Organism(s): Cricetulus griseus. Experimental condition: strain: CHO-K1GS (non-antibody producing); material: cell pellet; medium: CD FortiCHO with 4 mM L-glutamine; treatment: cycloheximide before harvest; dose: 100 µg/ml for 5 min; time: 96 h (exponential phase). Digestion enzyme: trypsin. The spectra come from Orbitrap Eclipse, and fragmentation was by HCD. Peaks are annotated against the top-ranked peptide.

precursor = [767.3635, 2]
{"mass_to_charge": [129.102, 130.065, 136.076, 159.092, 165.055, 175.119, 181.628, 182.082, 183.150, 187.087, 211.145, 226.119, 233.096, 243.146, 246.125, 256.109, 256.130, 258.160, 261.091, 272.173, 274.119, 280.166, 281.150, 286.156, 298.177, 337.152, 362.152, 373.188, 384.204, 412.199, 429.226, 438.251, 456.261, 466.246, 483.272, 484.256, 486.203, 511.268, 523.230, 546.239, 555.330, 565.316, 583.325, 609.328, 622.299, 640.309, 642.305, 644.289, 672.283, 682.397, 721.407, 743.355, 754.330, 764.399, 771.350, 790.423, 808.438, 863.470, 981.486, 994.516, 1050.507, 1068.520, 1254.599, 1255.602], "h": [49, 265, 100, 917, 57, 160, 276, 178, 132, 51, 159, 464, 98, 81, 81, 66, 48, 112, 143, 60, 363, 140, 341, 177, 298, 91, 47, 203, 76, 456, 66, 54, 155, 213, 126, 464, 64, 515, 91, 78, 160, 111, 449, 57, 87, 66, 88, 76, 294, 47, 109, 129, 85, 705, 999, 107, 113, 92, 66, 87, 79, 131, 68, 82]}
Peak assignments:
159.092  immonium W
175.119  y1
272.173  a2
280.166  internal-LPS-H2O
286.156  y2-H2O
298.177  internal-LPS
456.261  a4
466.246  b4-H2O
484.256  b4
511.268  y4-H2O
644.289  b5
743.355  y6
Proposed peptides:
#1 WLPSC[+57.0215]FVDQPER [fairly confident]
PTMs: carbamidomethylation on C5
Chemical formula: C69H100N18O20S
Monoisotopic mass: 1532.7082 Da
Explained intensity: 28%
Bonds covered: 4 of 11
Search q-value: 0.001
Stretches of unproven order: W1-S4, V7-E11
Further peaks fit a co-eluting peptide: MEPQWVPISWVY, charge 2, m/z 767.88; its peaks: y1 182.082, b2 261.091, y2 281.150, b4 486.203, b5 672.283, y6 764.399, b6 771.350, y7 863.470, b8 981.486, b9 1068.520, b10 1254.599